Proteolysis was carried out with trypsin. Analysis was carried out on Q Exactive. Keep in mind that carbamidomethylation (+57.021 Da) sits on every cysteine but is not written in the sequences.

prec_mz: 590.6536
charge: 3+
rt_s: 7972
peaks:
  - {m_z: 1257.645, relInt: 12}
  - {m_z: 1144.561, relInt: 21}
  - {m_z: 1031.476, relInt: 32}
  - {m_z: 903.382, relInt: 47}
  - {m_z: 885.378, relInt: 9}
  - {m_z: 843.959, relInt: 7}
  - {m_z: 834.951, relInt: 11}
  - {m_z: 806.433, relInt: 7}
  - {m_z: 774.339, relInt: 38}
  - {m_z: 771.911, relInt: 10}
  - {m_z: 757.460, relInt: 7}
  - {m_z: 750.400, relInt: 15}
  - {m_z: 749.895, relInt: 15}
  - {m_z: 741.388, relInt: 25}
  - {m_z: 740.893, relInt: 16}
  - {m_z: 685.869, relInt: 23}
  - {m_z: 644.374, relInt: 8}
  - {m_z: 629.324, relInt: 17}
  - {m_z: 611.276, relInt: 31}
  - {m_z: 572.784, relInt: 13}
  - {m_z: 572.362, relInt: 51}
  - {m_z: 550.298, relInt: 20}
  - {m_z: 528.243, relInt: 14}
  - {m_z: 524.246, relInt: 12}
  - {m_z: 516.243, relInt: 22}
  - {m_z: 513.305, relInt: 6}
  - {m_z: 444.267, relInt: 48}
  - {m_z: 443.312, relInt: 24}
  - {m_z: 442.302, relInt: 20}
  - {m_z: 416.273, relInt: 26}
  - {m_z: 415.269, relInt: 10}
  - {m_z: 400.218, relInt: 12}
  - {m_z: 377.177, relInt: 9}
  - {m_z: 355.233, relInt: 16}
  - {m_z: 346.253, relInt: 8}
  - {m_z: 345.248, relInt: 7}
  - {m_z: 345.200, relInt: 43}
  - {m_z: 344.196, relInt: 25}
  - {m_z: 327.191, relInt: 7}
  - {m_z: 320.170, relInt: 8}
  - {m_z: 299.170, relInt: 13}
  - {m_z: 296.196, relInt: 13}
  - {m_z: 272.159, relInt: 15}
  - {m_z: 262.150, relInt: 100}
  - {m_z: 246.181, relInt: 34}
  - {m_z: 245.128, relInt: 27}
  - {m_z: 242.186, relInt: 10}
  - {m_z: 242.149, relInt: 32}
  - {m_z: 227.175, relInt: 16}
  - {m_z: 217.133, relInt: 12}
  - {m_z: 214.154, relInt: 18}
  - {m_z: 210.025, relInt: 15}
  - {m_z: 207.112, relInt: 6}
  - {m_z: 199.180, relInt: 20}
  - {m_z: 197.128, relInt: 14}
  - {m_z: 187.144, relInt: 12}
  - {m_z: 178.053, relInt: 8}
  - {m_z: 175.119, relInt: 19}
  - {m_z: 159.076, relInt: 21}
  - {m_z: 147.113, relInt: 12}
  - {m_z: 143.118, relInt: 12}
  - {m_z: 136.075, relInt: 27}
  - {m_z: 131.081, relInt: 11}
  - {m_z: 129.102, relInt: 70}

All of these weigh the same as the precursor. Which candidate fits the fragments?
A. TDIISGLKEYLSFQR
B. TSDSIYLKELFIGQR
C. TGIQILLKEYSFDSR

C, i.e. TGIQILLKEYSFDSR. Number of matched b and y ions: 2 for A, 2 for B and 21 for C.

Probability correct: 0.99
Peaks accounted for: 175.119 is y1 +R, 262.150 is y2 +S, 377.177 is y3 +D, 524.246 is y4 +F, 611.276 is y5 +S, 774.339 is y6 +Y, 903.382 is y7 +E, 1031.476 is y8 +K, 516.243 is y8²⁺, 1144.561 is y9 +L, 572.784 is y9²⁺, 1257.645 is y10 +L, 629.324 is y10²⁺, 685.869 is y11²⁺ +I, 749.895 is y12²⁺ +Q, 806.433 is y13²⁺ +I, 834.951 is y14²⁺ +G, 159.076 is b2 +TG, 272.159 is b3 +I, 400.218 is b4 +Q, 513.305 is b5 +I, 885.378 is y7-H2O, 740.893 is y12-H2O²⁺, 741.388 is y12-NH3²⁺, 131.081 is a2, 199.180 is int. IL-CO, 214.154 is int. IQ-CO, 227.175 is int. IL, 242.149 is int. IQ, 242.186 is int. LK, 299.170 is int. GIQ, 355.233 is int. IQI, 136.075 is immonium Y, 750.400 is y12²⁺ M+1